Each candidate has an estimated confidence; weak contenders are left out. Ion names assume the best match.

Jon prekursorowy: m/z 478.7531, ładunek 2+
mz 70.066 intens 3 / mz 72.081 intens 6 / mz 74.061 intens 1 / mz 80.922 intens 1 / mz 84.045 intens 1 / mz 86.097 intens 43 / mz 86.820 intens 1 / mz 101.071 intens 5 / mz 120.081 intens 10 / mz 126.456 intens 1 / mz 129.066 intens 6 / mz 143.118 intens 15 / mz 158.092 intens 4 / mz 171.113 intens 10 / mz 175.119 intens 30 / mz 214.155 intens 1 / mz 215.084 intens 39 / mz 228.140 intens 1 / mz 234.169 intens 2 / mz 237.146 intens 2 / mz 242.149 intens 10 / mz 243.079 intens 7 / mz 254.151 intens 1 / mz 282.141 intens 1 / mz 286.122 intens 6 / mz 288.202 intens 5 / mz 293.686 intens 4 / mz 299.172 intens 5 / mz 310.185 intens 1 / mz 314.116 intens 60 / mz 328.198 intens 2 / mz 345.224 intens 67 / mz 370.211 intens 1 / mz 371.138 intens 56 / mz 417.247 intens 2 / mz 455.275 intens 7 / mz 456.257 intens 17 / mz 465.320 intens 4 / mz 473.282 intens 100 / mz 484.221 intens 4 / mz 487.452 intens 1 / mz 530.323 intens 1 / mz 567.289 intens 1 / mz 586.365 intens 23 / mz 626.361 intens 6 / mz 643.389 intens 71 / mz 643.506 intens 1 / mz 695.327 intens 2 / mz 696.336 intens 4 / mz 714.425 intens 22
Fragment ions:
| m/z | ion |
|---|---|
| 175.119 | y1 +R |
| 288.202 | y2 +I |
| 345.224 | y3 +G |
| 473.282 | y4 +Q |
| 237.146 | y4^2 |
| 586.365 | y5 +L |
| 293.686 | y5^2 |
| 643.389 | y6 +G |
| 714.425 | y7 +A |
| 243.079 | b2 +C[Pyro-carbamidomethyl]V |
| 314.116 | b3 +A |
| 371.138 | b4 +G |
| 484.221 | b5 +L |
| 158.092 | y1-NH3 |
| 328.198 | y3-NH3 |
| 455.275 | y4-H2O |
| 456.257 | y4-NH3 |
| 626.361 | y6-NH3 |
| 215.084 | a2 |
| 286.122 | a3 |
| 129.066 | internal AG |
| 143.118 | internal VA-CO |
| 171.113 | internal VA |
| 214.155 | internal LQ-CO |
| 242.149 | internal LQ |
| 299.172 | internal GLQ |
| 72.081 | imm. V |
| 84.045 | imm. Q-NH3 |
| 86.097 | imm. L/I |
| 101.071 | imm. Q |
Putative peptide: C[Pyro-carbamidomethyl]VAGLQGIR
Conf.: moderate
Precursor neutral mass: 955.492 Da

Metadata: The sample analysed here came from Sordaria macrospora. Proteolysis: trypsin.